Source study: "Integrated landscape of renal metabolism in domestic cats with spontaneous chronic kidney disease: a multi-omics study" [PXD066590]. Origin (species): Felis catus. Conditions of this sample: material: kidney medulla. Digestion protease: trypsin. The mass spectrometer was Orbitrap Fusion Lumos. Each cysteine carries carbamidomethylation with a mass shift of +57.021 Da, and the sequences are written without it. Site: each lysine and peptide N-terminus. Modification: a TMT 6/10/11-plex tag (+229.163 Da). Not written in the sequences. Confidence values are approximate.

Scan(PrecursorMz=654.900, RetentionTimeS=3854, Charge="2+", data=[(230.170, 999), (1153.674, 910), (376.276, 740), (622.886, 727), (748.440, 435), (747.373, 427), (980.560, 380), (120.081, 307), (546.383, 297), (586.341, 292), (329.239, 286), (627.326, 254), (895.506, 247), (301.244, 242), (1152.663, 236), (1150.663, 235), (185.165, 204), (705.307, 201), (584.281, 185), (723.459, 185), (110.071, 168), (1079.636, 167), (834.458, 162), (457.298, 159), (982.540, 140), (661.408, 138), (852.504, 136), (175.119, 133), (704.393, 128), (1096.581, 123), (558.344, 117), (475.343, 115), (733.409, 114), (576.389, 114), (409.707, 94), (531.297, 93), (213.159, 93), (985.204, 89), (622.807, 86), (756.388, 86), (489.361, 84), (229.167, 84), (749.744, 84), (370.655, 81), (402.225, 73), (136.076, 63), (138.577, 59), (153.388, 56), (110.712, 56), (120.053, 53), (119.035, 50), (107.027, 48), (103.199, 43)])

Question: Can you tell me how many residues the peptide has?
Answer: Number of residues: 7.

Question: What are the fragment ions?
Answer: intact tag = 230.170 | y1 = 376.276 | y6 = 980.560 | imm. F = 120.081 | b3 = 586.341 | b1 = 329.239 | a1 = 301.244 | y4 = 723.459 | b5 = 834.458 | b2 = 457.298 | y5 = 852.504 | a3 = 558.344 | y2 = 475.343 | b4 = 733.409 | y3 = 576.389

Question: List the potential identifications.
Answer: VQEFTVK
How sure: 99%

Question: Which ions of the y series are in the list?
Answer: y1, y2, y3, y4, y5 and y6.

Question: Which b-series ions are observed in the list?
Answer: b1, b2, b3, b4 and b5.